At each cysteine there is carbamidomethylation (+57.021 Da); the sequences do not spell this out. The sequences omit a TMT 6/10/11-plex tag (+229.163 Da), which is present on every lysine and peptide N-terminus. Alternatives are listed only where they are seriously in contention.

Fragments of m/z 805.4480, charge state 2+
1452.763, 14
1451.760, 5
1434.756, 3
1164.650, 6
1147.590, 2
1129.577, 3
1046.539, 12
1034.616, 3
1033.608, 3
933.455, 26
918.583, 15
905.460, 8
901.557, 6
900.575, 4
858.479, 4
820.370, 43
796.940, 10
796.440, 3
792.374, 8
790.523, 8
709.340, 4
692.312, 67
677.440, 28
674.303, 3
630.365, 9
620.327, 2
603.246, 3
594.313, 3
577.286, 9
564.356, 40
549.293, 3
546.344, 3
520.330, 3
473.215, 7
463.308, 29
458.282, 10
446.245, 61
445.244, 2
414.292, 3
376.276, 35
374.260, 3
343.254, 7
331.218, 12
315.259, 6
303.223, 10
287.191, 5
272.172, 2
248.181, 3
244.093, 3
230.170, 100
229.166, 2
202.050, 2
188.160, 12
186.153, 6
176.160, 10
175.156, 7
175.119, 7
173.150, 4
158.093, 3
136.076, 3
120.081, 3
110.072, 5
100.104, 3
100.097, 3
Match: TDMDQIITSK, probability 99%
Calculated mass: 1608.8799 Da
Source protein: Protein Niban 2 (Niban2, Q8R1F1)
Protein positions: 307-316
Taxon: Mus musculus
Observed mass: 1608.881 Da
Order taken from the database: none
Marked peaks: cleaved tag 230.17, internal DQ 244.09, a1+ 303.22, b1+ 331.22, y1+ 376.28, b2+ 446.25, y2+ 463.31, y3-H2O+ 546.34, a3+ 549.29, y3+ 564.36, b3+ 577.29, b4-H2O+ 674.30, y4+ 677.44, b4+ 692.31, y5+ 790.52, a5+ 792.37, prec-H2O++ 796.44, prec-NH3++ 796.94, b5+ 820.37, y6-H2O+ 900.58, y6-NH3+ 901.56, a6+ 905.46, y6+ 918.58, b6+ 933.46, y7+ 1033.61, y7+ isotope 1034.62, b7+ 1046.54, b8-H2O+ 1129.58, b8+ 1147.59, y8+ 1164.65

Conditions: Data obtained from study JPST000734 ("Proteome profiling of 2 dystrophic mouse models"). Organism(s): Mus musculus. Sample conditions: strain: C57BL/6 background; material: tibialis anterior muscle; health: mixed: healthy and Duchenne muscular dystrophy models; time: 16 weeks of age; multiplexed genotypes: wild type, mdx, mdx52 (3 mice each); fraction: IEF fraction 23. Proteins were subjected to digestion with trypsin. Precursors were fragmented using HCD; instrument: Q Exactive.